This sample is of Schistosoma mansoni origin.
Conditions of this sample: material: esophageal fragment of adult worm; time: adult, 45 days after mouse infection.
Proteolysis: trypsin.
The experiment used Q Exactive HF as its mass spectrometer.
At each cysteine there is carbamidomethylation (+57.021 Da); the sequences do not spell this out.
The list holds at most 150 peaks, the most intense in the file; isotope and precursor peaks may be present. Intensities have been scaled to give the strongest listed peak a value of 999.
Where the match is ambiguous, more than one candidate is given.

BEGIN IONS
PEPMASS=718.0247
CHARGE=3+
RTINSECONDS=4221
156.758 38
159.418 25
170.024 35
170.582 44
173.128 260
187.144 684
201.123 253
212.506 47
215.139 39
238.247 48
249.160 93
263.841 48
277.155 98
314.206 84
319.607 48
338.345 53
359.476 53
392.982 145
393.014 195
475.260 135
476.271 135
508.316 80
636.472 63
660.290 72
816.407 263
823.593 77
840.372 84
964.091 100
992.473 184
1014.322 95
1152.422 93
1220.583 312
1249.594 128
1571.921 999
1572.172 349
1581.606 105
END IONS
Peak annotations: 173.128 a2+ | 201.123 b2+ | 314.206 b3+ | 476.271 y4+ | 840.372 y15-NH3++ | 992.473 y8+ | 1249.594 y11+
Leading candidate: SLLAAGNFESAVEQCVSLEK
Estimated probability: 90%
Modified residues: only the fixed ones; Error: +0.2 ppm; Matched intensity: 20%; Backbone bonds with an ion: 5 of 19; Protein match: Proteasome regulatory subunit-related (G4LX66); Protein positions: 26-45; Organism: Schistosoma mansoni; Precursor neutral mass: 2151.052 Da; Residues the ladder does not order: S1-L2, A4-E9, S10-V12, E13-V16, S17-K20